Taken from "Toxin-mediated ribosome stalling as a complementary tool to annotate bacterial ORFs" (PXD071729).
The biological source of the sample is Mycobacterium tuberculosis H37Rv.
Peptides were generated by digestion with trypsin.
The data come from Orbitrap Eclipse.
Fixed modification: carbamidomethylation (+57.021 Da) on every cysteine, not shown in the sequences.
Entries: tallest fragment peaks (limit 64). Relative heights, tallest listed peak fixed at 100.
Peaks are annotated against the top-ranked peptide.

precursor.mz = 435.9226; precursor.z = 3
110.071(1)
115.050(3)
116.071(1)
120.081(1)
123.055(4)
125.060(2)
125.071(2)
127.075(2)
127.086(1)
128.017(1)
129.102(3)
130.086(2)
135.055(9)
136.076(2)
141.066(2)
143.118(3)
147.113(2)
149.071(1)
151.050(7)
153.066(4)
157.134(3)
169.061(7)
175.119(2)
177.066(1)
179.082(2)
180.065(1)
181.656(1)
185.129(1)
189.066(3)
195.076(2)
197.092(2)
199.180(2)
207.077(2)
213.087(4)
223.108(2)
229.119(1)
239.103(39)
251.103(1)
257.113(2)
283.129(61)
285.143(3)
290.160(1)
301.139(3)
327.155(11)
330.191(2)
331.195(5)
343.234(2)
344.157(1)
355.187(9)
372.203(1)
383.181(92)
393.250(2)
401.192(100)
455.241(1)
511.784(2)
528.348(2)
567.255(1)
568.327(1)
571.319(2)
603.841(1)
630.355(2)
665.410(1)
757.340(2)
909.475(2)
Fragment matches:
y1-H2O 129.102
a2 143.118
y1 147.113
y8 909.475
b11-H2O²⁺ 571.319
y9²⁺ 511.784
y3 343.234
y5 528.348
y1-NH3 130.086
y10²⁺ 568.327
y6 665.410
immonium H 110.071
y8²⁺ 455.241
y11²⁺ 603.841
Hits:
- VALLDEHGKPVK (prob. 0.90)
PTMs: none
Molecular formula: C59H100N16O17
Monoisotopic mass: 1304.7452 Da
Precursor error: +0.6 ppm
Backbone bonds with an ion: 8 of 11
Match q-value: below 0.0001
Protein's organism: Mycobacterium tuberculosis
Observed mass: 1304.746 Da